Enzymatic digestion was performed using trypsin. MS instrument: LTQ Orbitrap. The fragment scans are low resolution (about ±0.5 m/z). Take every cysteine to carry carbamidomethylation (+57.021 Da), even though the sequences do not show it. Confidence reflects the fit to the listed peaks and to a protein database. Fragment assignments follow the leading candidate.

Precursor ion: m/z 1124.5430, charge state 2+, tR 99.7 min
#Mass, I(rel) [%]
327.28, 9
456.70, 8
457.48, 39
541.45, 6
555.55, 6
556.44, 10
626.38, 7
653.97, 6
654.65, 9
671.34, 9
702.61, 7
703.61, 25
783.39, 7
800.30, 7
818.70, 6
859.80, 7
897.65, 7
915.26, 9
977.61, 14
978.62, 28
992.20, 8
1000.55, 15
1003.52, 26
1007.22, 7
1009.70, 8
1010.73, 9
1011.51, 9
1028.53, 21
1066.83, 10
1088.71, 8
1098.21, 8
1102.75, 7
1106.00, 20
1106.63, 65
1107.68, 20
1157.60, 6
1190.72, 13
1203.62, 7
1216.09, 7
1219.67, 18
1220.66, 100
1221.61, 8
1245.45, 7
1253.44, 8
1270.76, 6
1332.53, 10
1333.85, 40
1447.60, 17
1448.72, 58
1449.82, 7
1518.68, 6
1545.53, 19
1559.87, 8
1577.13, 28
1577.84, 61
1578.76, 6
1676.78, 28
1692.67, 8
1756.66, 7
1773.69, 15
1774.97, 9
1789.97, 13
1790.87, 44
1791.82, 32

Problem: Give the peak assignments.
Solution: 457.48 is y(3) +YLR[+6.0201], 556.44 is y(4) +V, 703.61 is y(5) +F, 818.70 is y(6) +D, 978.62 is y(7) +C, 1106.63 is y(8) +Q, 1220.66 is y(9) +N, 1333.85 is y(10) +I, 1448.72 is y(11) +D, 1577.84 is y(12) +E, 1676.78 is y(13) +V, 1790.87 is y(14) +N, 671.34 is b(6), 915.26 is b(8) +ED, 1028.53 is b(9) +I, 1270.76 is b(11) +NQ, 1545.53 is b(13) +CD, 1692.67 is b(14) +F, 1088.71 is y(8)-H2O, 1203.62 is y(9)-NH3, 1559.87 is y(12)-H2O, 327.28 is b(3)-H2O, 555.55 is b(5)-NH3, 783.39 is b(7)-NH3, 897.65 is b(8)-H2O, 1010.73 is b(9)-H2O, 1774.97 is b(15)-NH3, 1000.55 is a(9), 1773.69 is b(15)-H2O or y(14)-NH3, 1107.68 is y(8) isotope, 1221.61 is y(9) isotope, 1449.82 is y(11) isotope, 1578.76 is y(12) isotope

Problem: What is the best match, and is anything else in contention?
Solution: WSAINVEDINQCDFVYLR[+6.0201], probability 99%

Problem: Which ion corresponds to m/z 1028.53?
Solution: Peak m/z 1028.53 -> b(9): the first 9 residues (WSAINVEDI), charge 1+.